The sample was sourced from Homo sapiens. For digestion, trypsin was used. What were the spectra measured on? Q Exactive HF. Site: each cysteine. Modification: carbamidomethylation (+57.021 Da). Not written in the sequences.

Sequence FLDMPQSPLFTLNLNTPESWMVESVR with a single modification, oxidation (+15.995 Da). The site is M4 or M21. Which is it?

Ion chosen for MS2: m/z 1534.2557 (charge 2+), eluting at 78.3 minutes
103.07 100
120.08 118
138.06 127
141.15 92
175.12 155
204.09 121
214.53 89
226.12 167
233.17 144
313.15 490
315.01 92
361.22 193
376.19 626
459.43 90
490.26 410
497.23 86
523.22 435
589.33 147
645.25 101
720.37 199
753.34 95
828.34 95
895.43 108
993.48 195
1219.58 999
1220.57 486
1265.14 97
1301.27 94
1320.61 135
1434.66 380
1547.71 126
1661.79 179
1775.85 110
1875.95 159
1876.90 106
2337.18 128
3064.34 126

The ion evidence from b(4) at 523.22, y(10) at 1219.58 and y(12) at 1434.66 matches a modified M4 and not a modification on M21. FLDM[Oxidation]PQSPLFTLNLNTPESWMVESVR, with M4 as the site.

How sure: near certain, 99%
Annotation: 1219.58 y(10), 376.19 b(3), 313.15 int PQS, 523.22 b(4), 490.26 y(4), 1434.66 y(12), 720.37 y(6), 993.48 y(8), 361.22 y(3), 1661.79 y(14), 226.12 int PQ, 1875.95 y(16), 175.12 y(1), 589.33 y(5), 233.17 a(2), 1320.61 y(11), 120.08 imm(F)